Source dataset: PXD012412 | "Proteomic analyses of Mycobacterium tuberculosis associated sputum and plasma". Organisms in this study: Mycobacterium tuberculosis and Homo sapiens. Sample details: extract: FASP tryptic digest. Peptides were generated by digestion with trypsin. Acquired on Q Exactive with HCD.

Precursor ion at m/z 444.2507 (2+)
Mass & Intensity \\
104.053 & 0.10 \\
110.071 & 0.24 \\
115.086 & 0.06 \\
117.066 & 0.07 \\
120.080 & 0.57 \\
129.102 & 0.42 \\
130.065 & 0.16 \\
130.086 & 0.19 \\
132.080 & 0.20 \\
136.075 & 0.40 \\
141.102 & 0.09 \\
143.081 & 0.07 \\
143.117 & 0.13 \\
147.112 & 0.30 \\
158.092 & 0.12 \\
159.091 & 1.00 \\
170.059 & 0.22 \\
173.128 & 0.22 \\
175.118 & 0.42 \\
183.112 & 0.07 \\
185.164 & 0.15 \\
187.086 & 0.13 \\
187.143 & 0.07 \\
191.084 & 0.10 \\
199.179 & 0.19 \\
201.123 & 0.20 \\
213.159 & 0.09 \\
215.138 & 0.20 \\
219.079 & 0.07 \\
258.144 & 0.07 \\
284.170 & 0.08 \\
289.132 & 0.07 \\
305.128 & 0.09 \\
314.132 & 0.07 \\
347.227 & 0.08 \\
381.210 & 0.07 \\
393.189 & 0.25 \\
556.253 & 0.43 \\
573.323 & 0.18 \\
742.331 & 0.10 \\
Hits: unassigned
Observed mass: 886.487 Da